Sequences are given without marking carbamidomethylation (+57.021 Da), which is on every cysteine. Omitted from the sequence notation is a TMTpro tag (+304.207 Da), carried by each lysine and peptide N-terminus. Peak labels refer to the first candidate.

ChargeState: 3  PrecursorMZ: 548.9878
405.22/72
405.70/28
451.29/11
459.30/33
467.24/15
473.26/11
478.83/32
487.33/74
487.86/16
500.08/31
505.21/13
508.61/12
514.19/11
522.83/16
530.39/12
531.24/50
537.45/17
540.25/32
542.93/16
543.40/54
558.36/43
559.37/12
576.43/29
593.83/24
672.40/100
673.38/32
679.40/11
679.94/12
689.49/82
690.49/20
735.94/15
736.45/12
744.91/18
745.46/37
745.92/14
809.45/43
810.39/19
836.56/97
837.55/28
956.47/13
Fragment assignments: {"459.30": "y4", "558.36": "y5", "672.40": "y6", "809.45": "y7", "405.22": "y7++", "956.47": "y8", "478.83": "y8++", "505.21": "b2", "576.43": "b3", "689.49": "b4", "836.56": "b5", "593.83": "b8++", "679.40": "b10++", "735.94": "b11++", "487.33": "b6++ or b2-H2O", "543.40": "precursor-H2O+++", "559.37": "y5 isotope", "673.38": "y6 isotope", "690.49": "b4 isotope", "810.39": "y7 isotope", "837.55": "b5 isotope"}
Likeliest peptide: VTALFHNVNGLR, probability 0.99
Modified residues: only the fixed ones
Chemical formula: C68[13C]7H122N20[15N]2O19
Monoisotopic mass: 1643.9432 Da
Backbone bonds with an ion: 9 of 11
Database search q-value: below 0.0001
From protein: Alpha-N-acetylglucosaminidase (KY5_2214, A0A291Q6K1)
Organism: Streptomyces formicae
Measured neutral mass: 1643.942 Da

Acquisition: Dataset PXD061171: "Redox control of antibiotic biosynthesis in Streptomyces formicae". The sample comes from Streptomyces formicae. Digestion of the proteins employed trypsin. Acquired on Orbitrap Eclipse with CID. Fragments were measured at unit resolution, so match them within 0.5 m/z.